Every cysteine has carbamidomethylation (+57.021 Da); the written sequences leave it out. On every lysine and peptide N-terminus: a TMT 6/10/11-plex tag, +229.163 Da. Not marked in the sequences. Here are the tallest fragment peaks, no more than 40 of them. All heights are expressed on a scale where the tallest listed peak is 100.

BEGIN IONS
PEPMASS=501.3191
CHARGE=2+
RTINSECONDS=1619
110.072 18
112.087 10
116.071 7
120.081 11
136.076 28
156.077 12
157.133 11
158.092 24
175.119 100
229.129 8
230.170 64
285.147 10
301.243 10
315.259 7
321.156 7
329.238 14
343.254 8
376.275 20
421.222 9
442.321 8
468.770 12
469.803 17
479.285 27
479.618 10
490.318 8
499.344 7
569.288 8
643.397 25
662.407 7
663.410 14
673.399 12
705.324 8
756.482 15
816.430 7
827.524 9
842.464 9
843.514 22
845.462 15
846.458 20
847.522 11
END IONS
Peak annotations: {"y1": 175.119, "y6": 673.399, "b1": 329.238, "b2": 442.321, "b4": 643.397, "b5": 756.482, "b6": 827.524, "y1-NH3": 158.092, "y2-NH3": 229.129, "a1": 301.243, "Imm-R-NH3": 112.087, "cleaved tag": 230.170}
Proposed sequence: VLSNIAR
Confidence: 98%
Modifications: only the fixed ones
Precursor mass error: +0.4 ppm
Cleavages seen: 5 of 6
Neutral mass: 1000.624 Da

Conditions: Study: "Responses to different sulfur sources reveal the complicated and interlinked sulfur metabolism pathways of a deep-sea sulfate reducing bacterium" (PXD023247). The sample derives from Oceanidesulfovibrio marinus. The sample: run type: fraction series; strain: CS1; material: cells. Peptides were produced with trypsin as the protease. Instrument: Q Exactive Plus; fragmentation: HCD.